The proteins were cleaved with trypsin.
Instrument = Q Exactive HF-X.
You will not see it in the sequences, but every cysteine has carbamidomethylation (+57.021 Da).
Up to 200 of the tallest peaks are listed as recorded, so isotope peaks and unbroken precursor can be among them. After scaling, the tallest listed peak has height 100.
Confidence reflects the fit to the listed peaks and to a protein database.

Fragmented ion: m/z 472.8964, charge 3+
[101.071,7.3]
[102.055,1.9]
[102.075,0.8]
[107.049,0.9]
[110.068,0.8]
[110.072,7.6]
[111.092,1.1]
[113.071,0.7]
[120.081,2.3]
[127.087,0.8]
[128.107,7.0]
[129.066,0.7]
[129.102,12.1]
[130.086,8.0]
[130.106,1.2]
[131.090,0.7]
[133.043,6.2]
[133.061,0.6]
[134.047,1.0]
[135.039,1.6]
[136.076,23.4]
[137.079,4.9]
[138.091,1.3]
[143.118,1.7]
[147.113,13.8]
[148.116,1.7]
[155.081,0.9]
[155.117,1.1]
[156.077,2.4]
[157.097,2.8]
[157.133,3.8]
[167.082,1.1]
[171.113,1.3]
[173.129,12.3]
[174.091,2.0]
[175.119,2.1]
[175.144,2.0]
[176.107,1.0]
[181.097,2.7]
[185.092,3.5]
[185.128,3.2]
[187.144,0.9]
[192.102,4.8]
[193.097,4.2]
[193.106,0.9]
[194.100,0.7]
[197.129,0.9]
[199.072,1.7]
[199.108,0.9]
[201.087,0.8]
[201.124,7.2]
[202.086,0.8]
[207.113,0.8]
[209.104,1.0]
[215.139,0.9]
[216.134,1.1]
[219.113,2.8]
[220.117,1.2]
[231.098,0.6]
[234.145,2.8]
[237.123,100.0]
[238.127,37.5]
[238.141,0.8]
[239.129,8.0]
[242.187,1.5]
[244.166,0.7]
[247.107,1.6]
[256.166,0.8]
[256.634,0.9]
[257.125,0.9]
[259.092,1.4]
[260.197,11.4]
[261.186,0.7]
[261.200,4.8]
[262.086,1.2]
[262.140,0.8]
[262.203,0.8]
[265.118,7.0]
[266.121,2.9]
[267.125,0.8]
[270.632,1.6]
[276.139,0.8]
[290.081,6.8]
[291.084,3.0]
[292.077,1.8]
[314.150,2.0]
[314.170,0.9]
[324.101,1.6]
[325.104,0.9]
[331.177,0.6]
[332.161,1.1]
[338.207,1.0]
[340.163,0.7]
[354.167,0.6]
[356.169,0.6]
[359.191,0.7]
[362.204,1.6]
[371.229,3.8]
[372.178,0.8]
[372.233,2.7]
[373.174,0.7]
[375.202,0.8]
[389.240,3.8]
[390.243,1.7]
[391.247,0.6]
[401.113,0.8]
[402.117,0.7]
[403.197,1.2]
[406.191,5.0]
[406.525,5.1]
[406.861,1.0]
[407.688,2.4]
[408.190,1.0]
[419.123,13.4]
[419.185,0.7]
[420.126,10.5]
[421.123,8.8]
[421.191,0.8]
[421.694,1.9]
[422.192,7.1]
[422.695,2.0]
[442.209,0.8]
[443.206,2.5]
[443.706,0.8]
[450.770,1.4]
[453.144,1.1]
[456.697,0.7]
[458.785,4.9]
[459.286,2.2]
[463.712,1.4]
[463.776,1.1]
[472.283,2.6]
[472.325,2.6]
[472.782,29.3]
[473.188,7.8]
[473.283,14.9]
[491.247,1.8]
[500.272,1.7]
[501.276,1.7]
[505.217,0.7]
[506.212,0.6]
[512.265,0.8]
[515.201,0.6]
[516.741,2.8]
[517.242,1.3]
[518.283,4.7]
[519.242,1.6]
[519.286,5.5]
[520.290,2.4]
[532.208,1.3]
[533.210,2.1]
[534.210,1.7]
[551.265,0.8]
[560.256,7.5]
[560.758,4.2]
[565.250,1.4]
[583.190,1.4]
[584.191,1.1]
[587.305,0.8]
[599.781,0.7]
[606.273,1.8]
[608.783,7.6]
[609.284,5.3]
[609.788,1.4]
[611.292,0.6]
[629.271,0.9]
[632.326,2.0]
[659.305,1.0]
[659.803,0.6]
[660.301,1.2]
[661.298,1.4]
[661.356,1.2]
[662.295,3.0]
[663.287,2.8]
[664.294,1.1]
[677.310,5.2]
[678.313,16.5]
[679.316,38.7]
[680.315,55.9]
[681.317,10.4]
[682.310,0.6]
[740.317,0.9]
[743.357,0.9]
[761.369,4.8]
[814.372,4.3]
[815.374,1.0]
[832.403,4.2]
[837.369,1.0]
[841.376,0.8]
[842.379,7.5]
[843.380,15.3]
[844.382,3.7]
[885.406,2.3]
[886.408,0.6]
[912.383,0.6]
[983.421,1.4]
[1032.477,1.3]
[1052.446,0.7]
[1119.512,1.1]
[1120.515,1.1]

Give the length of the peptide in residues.
Peptide length = 14 residues.

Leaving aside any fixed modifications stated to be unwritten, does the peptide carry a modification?
No, nothing to report.

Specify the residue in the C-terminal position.
K, lysine.

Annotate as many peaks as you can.
147.113 (y1 +K); 234.145 (y2 +S); 362.204 (y4 +GA); 491.247 (y5 +E); 606.273 (y6 +D); 677.310 (y7 +A); 814.372 (y8 +H); 407.688 (y8 2+); 885.406 (y9 +A); 443.206 (y9 2+); 1032.477 (y10 +F); 516.741 (y10 2+); 1119.512 (y11 +S); 560.256 (y11 2+); 608.783 (y12 2+ +P); 406.191 (y12 3+); 659.305 (y13 2+ +T); 201.124 (b2 +VT); 129.102 (y1-H2O); 130.086 (y1-NH3); 216.134 (y2-H2O); 237.123 (y5-H2O 2+); 599.781 (y12-H2O 2+); 519.242 (b10-H2O 2+); 173.129 (a2); 314.150 (int. PSF-H2O); 332.161 (int. PSF); 356.169 (int. FAH); 403.197 (int. PSFA); 611.292 (int. PSFAHA); 102.055 (immonium E); 110.072 (immonium H); 120.081 (immonium F); 130.106 (y1-H2O 13C); 131.090 (y1-NH3 13C); 148.116 (y1 13C); 406.525 (y12 3+ 13C); 406.861 (y12 3+ 13C2); 408.190 (y8 2+ 13C); 443.706 (y9 2+ 13C); 517.242 (y10 2+ 13C); 560.758 (y11 2+ 13C); 609.284 (y12 2+ 13C); 609.788 (y12 2+ 13C2); 659.803 (y13 2+ 13C); 815.374 (y8 13C); 886.408 (y9 13C); 1120.515 (y11 13C)

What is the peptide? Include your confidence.
VTPSFAHADEGASK [0.99]